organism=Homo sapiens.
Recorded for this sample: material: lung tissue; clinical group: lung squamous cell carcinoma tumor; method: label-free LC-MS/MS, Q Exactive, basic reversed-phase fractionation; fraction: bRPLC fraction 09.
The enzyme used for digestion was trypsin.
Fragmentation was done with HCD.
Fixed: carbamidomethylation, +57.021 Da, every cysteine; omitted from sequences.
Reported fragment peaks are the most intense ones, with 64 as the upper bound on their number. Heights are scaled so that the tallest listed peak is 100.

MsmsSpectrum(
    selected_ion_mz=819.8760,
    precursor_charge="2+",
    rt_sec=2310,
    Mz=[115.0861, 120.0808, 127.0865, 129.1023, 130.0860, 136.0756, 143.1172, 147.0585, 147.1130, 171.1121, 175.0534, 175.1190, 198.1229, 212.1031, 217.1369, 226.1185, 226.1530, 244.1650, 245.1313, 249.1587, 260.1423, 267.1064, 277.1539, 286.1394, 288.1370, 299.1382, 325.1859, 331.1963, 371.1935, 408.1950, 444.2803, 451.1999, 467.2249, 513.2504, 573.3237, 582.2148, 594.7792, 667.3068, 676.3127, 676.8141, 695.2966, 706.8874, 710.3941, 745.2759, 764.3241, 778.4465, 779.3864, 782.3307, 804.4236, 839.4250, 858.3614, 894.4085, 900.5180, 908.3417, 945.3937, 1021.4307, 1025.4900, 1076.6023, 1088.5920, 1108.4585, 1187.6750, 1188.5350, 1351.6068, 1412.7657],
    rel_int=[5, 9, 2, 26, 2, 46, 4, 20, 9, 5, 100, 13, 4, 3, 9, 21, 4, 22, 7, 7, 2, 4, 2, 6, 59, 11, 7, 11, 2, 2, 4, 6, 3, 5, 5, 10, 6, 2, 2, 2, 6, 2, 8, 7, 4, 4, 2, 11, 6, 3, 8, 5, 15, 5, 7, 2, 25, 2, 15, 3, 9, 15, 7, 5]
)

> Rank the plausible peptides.
(+43.01)-MLYYGEEHELSPK
Est. probability: 0.99
Next best: none in contention

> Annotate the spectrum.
[(175.0534, "b1"), (288.1370, "b2"), (136.0756, "imm(Y)"), (129.1023, "y1-H2O"), (1025.4900, "y9"), (244.1650, "y2"), (147.0585, "a1"), (331.1963, "y3"), (147.1130, "y1"), (1351.6068, "y11"), (249.1587, "internal-LY-CO"), (451.1999, "b3"), (594.7792, "y10++"), (513.2504, "y9++"), (573.3237, "y5"), (444.2803, "y4"), (267.1064, "internal-EH"), (226.1530, "y2-H2O"), (839.4250, "y7"), (467.2249, "internal-HELS"), (130.0860, "y1-NH3"), (667.3068, "y11-H2O++"), (676.8141, "y11++ iso1"), (277.1539, "internal-LY"), (260.1423, "a2"), (676.3127, "y11++")]